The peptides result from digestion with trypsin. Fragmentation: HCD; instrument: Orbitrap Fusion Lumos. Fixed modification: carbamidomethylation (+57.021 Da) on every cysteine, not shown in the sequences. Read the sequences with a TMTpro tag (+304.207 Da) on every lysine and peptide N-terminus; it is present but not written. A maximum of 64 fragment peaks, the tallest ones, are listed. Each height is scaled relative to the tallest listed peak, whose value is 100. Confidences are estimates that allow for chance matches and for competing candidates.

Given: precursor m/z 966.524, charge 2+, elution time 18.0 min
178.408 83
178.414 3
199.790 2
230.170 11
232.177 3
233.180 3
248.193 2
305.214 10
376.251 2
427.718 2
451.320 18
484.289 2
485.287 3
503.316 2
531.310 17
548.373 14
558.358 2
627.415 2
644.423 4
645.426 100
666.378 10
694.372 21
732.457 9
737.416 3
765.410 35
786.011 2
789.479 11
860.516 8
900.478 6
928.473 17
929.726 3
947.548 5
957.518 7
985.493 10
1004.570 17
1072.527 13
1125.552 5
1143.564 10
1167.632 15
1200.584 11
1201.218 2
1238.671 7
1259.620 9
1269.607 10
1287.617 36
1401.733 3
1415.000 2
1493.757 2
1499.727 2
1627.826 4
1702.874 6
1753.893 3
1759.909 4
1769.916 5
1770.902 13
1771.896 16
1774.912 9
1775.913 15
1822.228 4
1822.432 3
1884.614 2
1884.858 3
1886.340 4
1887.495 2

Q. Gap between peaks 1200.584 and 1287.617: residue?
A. The interval measures 87.033 and matches serine (S), residue mass 87.032.

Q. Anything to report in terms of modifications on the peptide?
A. Negative.

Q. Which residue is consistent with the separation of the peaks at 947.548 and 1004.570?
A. Gap of 57.022 observed, consistent with residue mass 57.021 for glycine (G).

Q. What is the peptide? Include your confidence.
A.
1. PEYAYGSAGSPPK - 99%

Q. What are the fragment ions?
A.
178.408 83 ?
178.414 3 ?
199.790 2 ?
230.170 11 ?
232.177 3 ?
233.180 3 ?
248.193 2 ?
305.214 10 cleaved tag
376.251 2 ?
427.718 2 ?
451.320 18 y1
484.289 2 ?
485.287 3 ?
503.316 2 a2
531.310 17 b2
548.373 14 y2
558.358 2 ?
627.415 2 y3-H2O
644.423 4 ?
645.426 100 y3
666.378 10 a3
694.372 21 b3
732.457 9 y4
737.416 3 a4
765.410 35 b4
786.011 2 ?
789.479 11 y5
860.516 8 y6
900.478 6 a5
928.473 17 b5
929.726 3 ?
947.548 5 y7
957.518 7 prec-H2O 2+
985.493 10 b6
1004.570 17 y8
1072.527 13 b7
1125.552 5 b8-H2O
1143.564 10 b8
1167.632 15 y9
1200.584 11 b9
1201.218 2 ?
1238.671 7 y10
1259.620 9 a10
1269.607 10 b10-H2O
1287.617 36 b10
1401.733 3 y11
1415.000 2 ?
1493.757 2 ?
1499.727 2 ?
1627.826 4 ?
1702.874 6 ?
1753.893 3 ?
1759.909 4 ?
1769.916 5 ?
1770.902 13 ?
1771.896 16 ?
1774.912 9 ?
1775.913 15 ?
1822.228 4 ?
1822.432 3 ?
1884.614 2 ?
1884.858 3 ?
1886.340 4 ?
1887.495 2 ?

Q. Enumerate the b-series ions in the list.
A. b2, b3, b4, b5, b6, b7, b8, b9 and b10.